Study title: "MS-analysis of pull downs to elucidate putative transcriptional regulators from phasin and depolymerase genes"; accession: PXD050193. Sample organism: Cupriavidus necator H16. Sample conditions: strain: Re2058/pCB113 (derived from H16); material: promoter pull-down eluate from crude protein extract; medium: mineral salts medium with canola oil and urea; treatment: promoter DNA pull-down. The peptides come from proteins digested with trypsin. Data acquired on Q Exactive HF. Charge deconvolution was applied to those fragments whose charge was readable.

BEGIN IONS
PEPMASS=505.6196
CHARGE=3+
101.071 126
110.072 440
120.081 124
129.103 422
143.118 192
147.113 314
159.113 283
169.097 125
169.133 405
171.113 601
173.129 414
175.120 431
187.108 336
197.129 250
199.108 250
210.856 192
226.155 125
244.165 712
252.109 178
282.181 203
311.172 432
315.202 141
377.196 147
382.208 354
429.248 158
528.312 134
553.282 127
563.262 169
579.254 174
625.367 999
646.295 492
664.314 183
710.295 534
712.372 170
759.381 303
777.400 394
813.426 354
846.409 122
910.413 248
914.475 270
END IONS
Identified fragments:
147.113	y1 +K
244.165	y2 +P
315.202	y3 +A
429.248	y4 +N
528.312	y5 +V
625.367	y6 +P
171.113	b2 +LG
777.400	b7
129.103	y1-H2O
226.155	y2-H2O
143.118	a2
311.172	int PVN
382.208	int PVNA
101.071	immonium Q
110.072	immonium H
First choice: LGINHNQIPVNAPK
Assignment confidence: 0.99
Formula: C67H111N21O19 | Calculated mass: 1513.8365 Da | Precursor error: +0.3 ppm | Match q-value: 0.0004 | Protein's organism: Cupriavidus necator | Precursor neutral mass: 1513.837 Da